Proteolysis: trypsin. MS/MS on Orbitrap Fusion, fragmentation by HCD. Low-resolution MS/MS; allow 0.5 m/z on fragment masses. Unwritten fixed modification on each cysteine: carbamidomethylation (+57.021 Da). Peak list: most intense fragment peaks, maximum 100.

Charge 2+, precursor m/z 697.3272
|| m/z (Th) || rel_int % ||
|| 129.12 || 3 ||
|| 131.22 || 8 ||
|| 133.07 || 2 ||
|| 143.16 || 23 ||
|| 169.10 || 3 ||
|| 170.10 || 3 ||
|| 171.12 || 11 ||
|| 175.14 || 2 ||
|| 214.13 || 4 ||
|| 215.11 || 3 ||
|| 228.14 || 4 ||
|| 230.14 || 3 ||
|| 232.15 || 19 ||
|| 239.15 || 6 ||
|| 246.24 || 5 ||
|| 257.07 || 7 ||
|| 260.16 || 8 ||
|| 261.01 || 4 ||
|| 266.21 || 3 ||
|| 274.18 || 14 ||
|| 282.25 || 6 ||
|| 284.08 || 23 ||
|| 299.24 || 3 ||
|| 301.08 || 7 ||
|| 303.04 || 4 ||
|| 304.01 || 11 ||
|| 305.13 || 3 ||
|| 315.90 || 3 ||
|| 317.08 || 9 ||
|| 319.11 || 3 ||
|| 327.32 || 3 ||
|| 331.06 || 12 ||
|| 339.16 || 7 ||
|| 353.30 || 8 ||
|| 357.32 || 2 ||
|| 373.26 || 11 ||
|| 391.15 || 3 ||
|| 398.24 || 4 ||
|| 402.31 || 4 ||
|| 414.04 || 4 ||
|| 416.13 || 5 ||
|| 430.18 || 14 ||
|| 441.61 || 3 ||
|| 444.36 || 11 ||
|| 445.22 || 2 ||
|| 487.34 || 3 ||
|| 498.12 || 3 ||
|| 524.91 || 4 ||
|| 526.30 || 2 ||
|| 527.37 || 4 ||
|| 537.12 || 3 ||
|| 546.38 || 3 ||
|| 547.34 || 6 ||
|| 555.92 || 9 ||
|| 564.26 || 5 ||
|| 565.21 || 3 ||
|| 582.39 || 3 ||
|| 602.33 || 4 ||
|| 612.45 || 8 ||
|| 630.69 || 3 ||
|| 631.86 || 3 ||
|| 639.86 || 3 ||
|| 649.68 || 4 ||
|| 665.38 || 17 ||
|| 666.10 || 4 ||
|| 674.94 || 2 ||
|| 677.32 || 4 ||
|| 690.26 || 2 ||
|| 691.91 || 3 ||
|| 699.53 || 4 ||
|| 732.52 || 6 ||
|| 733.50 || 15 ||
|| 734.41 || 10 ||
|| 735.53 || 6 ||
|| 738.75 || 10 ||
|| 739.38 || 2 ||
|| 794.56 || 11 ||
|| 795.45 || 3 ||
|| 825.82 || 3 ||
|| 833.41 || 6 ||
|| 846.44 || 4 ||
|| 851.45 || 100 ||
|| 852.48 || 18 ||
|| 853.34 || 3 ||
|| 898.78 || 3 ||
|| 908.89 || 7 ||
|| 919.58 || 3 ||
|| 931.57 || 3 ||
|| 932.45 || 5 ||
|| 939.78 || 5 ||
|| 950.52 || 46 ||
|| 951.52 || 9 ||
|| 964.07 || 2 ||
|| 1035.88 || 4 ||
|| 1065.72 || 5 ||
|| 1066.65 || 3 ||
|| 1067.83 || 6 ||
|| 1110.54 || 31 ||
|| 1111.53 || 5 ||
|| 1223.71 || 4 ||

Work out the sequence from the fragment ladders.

Precursor neutral mass is 1392.640 Da (m/z 697.3272, charge state 2+).

y ladder, starting at 19.018 for water plus a proton, read from the C-terminus:
y1 175.14: +156.12 = R
y2 304.01: +128.87 = E
y4 564.26: +260.25 = a gap that may be E + M, or F + L/I, or L/I + M(+15.99), or P + Y (this step gives no order)
y5 665.38: +101.12 = T
y6 794.56: +129.18 = E
y7 851.45: +56.89 = G
y8 950.52: +99.07 = V
y9 1110.54: +160.02 = C(+57.02)
y10 1223.71: +113.17 = L/I
Whole peptide (MH+) minus the last y ion: 169.94 = a gap that may be A + V, or G + L/I (this step gives no order)

b ions read from the N-terminal end; the starting point is a proton (1.007):
b2 171.12: +170.11 = a gap that may be A + V, or G + L/I (this step gives no order)
b3 284.08: +112.96 = L/I
b4 444.36: +160.28 = C(+57.02)

Partial sequence: [170.11]LCVGET[260.25]ER. Leu and Ile weigh the same, so both are written L.

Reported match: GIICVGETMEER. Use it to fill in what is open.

Gap 170.11 -> GI (170.106)
Gap 260.25 -> ME (260.083)
The peptide's calculated mass is 1392.638 Da.

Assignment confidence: firm
Peak annotations:
- a2, 143.16
- b2, 171.12
- y1, 175.14
- b3-H2O, 266.21
- b3, 284.08
- y2, 304.01
- b4, 444.36
- b4 isotope, 445.22
- y4-H2O, 546.38
- y9++, 555.92
- y4, 564.26
- b6-H2O, 582.39
- y10++, 612.45
- y5, 665.38
- y6, 794.56
- y6 isotope, 795.45
- y7-H2O, 833.41
- y7, 851.45
- y7 isotope, 852.48
- y8-H2O, 932.45
- y8, 950.52
- y8 isotope, 951.52
- y9, 1110.54
- y9 isotope, 1111.53
- y10, 1223.71